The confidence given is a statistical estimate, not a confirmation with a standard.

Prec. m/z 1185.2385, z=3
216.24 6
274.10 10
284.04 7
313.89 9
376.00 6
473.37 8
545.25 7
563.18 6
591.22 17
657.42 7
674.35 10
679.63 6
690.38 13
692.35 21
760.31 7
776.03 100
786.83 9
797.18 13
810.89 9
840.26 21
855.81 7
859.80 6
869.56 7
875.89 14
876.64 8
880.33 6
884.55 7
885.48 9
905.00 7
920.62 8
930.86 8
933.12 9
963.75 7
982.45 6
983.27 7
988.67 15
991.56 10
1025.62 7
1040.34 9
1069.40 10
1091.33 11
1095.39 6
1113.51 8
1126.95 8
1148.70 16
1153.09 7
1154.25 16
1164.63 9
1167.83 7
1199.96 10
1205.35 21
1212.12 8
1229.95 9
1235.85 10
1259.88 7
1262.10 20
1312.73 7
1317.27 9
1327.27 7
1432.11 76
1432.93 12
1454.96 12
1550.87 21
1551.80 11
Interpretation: MDESQTPDQISDQTLDAKPPVGEADVAAGLAEVR (90%)
PTMs: none; Elemental formula: C148H241N41O58S; Intensity explained: 50%; Bond coverage: 12 of 33; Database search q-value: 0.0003; Protein: Pyridoxal phosphate homeostasis protein (KEC54_09070, A0AAX3WN76); Location: 2-35; Organism: Methylorubrum extorquens; Order not fixed by the main ion series: M1-E3, S4-Q5, P7-Q9, S11-Q13, T14-L15, P19-D25, V26-E32, V33-R34
Peak annotations:
216.24 6 n/a
274.10 10 y2
284.04 7 n/a
313.89 9 n/a
376.00 6 b3
473.37 8 n/a
545.25 7 n/a
563.18 6 a5
591.22 17 b5
657.42 7 n/a
674.35 10 b6-H2O or b12++
679.63 6 n/a
690.38 13 n/a
692.35 21 b6
760.31 7 n/a
776.03 100 y16++
786.83 9 n/a
797.18 13 n/a
810.89 9 n/a
840.26 21 y17++
855.81 7 n/a
859.80 6 n/a
869.56 7 n/a
875.89 14 y18++
876.64 8 n/a
880.33 6 n/a
884.55 7 n/a
885.48 9 y9
905.00 7 n/a
920.62 8 n/a
930.86 8 n/a
933.12 9 y19++
963.75 7 n/a
982.45 6 n/a
983.27 7 n/a
988.67 15 y29+++
991.56 10 n/a
1025.62 7 n/a
1040.34 9 y21++
1069.40 10 n/a
1091.33 11 n/a
1095.39 6 n/a
1113.51 8 n/a
1126.95 8 n/a
1148.70 16 n/a
1153.09 7 n/a
1154.25 16 n/a
1164.63 9 n/a
1167.83 7 n/a
1199.96 10 n/a
1205.35 21 y24++
1212.12 8 n/a
1229.95 9 n/a
1235.85 10 n/a
1259.88 7 n/a
1262.10 20 y25++
1312.73 7 n/a
1317.27 9 n/a
1327.27 7 n/a
1432.11 76 y28++
1432.93 12 n/a
1454.96 12 n/a
1550.87 21 y16
1551.80 11 y16 13C

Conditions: Organism: Methylorubrum extorquens PA1. Sample conditions: strain: PA1; material: bacterial cells. Proteolysis: trypsin. Recorded with HCD fragmentation (instrument: Orbitrap Fusion). Fragment tolerance: 0.5 m/z.